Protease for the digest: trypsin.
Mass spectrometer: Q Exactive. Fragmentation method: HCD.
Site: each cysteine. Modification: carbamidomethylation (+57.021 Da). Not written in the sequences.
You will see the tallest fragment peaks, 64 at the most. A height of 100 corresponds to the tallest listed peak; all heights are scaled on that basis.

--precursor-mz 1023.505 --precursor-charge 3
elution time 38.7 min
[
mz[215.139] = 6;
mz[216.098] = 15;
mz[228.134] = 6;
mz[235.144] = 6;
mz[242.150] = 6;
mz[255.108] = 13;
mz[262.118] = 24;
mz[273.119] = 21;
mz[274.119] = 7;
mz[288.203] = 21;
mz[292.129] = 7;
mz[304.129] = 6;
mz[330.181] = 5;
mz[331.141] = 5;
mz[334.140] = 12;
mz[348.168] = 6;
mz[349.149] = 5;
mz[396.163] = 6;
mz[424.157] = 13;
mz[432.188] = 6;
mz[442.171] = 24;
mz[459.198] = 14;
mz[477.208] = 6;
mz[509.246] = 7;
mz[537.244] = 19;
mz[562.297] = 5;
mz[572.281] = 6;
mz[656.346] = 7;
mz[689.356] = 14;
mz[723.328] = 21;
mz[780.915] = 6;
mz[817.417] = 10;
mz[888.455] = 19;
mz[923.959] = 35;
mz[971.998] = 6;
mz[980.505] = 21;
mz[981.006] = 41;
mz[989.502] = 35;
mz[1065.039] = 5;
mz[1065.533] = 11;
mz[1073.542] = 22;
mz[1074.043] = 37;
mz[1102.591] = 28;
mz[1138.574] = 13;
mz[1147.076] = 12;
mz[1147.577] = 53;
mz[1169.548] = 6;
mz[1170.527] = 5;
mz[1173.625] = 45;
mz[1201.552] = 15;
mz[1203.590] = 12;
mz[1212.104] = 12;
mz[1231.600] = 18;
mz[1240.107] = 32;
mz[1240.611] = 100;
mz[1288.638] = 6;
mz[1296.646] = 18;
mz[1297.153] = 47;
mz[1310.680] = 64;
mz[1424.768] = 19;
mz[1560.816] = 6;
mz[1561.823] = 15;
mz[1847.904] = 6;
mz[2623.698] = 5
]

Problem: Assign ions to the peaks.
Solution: 215.139 int LT, 216.098 int SQ, 242.150 int QL, 255.108 int GSQ-H2O, 262.118 b3, 273.119 int GSQ, 274.119 int FGS-H2O, 288.203 y2, 292.129 int FGS, 331.141 b4-H2O, 334.140 int GEF, 349.149 b4, 424.157 int GNDH, 459.198 b5-H2O, 477.208 b5, 572.281 b6-H2O, 689.356 y6, 780.915 y14++, 817.417 y7, 888.455 y8, 923.959 y17++, 971.998 y18-NH3++, 980.505 y18++, 981.006 y18++ isotope, 989.502 y9, 1065.039 y19-NH3++, 1065.533 y19-NH3++ isotope, 1073.542 y19++, 1074.043 y19++ isotope, 1102.591 y10, 1138.574 y20-NH3++, 1147.076 y20++, 1173.625 y11, 1231.600 y22-NH3++, 1240.107 y22++, 1296.646 y23++, 1297.153 y23++ isotope, 1310.680 y12, 1560.816 y14

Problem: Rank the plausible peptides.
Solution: GFGSQLGEFWLGNDHIHALTAQGTNELR (0.99)